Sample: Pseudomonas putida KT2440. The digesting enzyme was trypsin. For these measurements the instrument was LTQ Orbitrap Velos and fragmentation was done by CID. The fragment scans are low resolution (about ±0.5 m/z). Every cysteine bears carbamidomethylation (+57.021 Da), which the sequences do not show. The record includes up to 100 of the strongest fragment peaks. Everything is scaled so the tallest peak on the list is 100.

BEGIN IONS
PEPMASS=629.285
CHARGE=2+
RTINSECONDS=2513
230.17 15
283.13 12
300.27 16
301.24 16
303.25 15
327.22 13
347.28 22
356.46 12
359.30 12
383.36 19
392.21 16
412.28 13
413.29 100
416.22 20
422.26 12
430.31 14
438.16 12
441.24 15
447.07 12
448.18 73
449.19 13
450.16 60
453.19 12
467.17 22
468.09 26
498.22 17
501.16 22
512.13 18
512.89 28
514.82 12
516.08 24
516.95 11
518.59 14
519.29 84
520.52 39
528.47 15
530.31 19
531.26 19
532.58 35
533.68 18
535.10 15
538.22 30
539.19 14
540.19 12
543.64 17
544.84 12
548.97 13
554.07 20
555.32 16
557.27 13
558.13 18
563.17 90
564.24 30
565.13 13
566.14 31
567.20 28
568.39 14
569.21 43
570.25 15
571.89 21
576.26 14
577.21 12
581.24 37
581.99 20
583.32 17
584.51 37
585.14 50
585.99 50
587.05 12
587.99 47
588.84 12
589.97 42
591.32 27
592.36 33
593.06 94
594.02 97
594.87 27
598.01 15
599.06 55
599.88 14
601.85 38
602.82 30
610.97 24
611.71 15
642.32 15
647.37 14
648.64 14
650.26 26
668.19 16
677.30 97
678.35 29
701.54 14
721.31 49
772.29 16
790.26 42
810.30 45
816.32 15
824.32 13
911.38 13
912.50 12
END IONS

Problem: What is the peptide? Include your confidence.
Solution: (-17.03)-QPDGSLSAATDGR, 0.99

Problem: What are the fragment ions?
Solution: 347.28 y3 | 448.18 y4 | 449.19 y4 isotope | 450.16 b5-H2O | 468.09 b5 | 519.29 y5 | 563.17 b6-H2O | 581.24 b6 | 650.26 b7-H2O | 668.19 b7 | 677.30 y7 | 678.35 y7 isotope | 721.31 b8-H2O | 790.26 y8 | 810.30 b9 | 911.38 b10

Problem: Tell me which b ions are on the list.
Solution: b5, b6, b7, b9 and b10.